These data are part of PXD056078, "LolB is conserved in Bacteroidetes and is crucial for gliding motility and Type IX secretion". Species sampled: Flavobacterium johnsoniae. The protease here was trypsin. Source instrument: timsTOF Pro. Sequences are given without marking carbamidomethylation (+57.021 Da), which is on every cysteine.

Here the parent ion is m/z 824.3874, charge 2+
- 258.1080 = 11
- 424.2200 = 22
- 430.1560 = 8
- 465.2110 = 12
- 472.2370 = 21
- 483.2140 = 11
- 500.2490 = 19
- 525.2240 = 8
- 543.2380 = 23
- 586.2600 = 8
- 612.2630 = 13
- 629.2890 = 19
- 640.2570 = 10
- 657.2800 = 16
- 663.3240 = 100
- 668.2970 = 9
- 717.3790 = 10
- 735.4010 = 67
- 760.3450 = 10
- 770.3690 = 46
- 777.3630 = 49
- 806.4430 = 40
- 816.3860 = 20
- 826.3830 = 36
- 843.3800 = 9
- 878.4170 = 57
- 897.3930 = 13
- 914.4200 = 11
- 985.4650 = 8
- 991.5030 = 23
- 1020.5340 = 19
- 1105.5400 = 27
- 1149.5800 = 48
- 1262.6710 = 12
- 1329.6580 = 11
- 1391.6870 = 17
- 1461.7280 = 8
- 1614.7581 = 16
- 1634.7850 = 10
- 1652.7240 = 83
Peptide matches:
#1 DAAGDLNLTNPNNYR (confidence 99%)
Modified residues: none; Precursor error: -2.8 ppm; Explained intensity: 42%; Backbone bonds with an ion: 8 of 14; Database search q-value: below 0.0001; Precursor neutral mass: 1646.760 Da
Fragment annotation: 258.11 b3, 430.16 b5, 525.22 b6-H2O, 543.24 b6, 640.26 b7-NH3, 657.28 b7, 663.32 y5, 760.35 y6-NH3, 770.37 b8, 777.36 y6, 878.42 y7, 985.47 b10, 991.50 y8, 1105.54 y9, 1461.73 y13
Another precursor seems to contribute: GTNNLEDVAPTIYNK/2 at m/z 824.91, with 424.22 y3, 500.25 b5, 629.29 b6, 735.40 y6, 806.44 y7, 843.38 b8, 914.42 b9, 1020.53 y9, 1149.58 y10, 1262.67 y11